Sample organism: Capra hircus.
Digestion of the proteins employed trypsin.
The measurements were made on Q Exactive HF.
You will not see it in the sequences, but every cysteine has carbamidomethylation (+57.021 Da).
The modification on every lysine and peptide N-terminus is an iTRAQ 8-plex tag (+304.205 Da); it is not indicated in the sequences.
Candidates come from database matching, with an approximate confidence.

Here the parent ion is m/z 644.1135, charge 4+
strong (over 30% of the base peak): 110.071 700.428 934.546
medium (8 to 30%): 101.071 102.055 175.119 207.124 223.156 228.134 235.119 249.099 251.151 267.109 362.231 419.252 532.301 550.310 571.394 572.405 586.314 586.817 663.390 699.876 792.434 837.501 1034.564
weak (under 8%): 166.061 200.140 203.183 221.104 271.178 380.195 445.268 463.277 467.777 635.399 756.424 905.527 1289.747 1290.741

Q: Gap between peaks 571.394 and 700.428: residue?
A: The gap amounts to 129.034; the matching residue is glutamate (E) at residue mass 129.043.

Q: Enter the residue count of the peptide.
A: Residue count: 20.

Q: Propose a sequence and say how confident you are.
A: GTSLELEHLNLQPHEGLLLR
Certainty: 0.99

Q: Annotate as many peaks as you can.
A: 175.119 = y1+; 571.394 = y5+; 700.428 = y6+; 837.501 = y7+; 419.252 = y7++; 934.546 = y8+; 467.777 = y8++; 1289.747 = y11+; 362.231 = b1+; 463.277 = b2+; 550.310 = b3+; 663.390 = b4+; 792.434 = b5+; 905.527 = b6+; 1034.564 = b7+; 586.314 = b8++; 699.876 = b10++; 756.424 = b11++; 271.178 = y2-NH3+; 445.268 = b2-H2O+; 532.301 = b3-H2O+; 635.399 = a4+; 200.140 = internal LN-CO; 207.124 = internal PH-CO; 223.156 = internal HL-CO; 228.134 = internal LN; 235.119 = internal PH; 249.099 = internal EH-H2O; 251.151 = internal HL; 267.109 = internal EH; 380.195 = internal LEH; 101.071 = immonium Q; 102.055 = immonium E; 110.071 = immonium H; 586.817 = b8++ isotope; 1290.741 = y11+ isotope

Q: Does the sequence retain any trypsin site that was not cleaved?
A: Zero.

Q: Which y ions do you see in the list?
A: y1, y5, y6, y7, y8 and y11.

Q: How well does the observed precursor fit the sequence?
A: By calculation the m/z is 644.1143, which means an error of -1.2 ppm.